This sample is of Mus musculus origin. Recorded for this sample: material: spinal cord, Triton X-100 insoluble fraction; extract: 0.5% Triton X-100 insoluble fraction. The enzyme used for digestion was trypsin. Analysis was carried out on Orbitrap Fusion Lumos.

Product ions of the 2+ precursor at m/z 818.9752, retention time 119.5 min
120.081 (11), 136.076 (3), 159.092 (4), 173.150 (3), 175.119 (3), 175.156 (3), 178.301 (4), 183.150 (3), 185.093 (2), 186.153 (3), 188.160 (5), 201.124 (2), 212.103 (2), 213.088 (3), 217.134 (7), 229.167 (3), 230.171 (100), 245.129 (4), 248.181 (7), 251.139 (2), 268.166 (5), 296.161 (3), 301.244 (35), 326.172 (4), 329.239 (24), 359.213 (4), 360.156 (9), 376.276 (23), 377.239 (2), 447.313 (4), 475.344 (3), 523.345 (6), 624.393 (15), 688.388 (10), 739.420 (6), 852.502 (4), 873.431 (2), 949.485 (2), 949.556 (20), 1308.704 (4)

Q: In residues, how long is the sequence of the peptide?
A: 10 residues.

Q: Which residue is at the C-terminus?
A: K, that is, lysine.

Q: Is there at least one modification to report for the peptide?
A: Yes, list a TMT 6/10/11-plex tag on the N-terminus and a TMT 6/10/11-plex tag on K10.

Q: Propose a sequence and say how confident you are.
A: [TMT6plex]-VPFDPLDTFK[TMT6plex], probability 0.99

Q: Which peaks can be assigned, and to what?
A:
ion	m/z
immonium F	120.08
int. DP-CO	185.09
int. DP	213.09
int. PF-CO	217.13
whole tag	230.17
int. PF	245.13
a1	301.24
int. DPL	326.17
b1	329.24
int. PFD	360.16
y1	376.28
y2	523.35
y3	624.39
b4	688.39
y4	739.42
y5	852.50
y6	949.56
y9	1308.70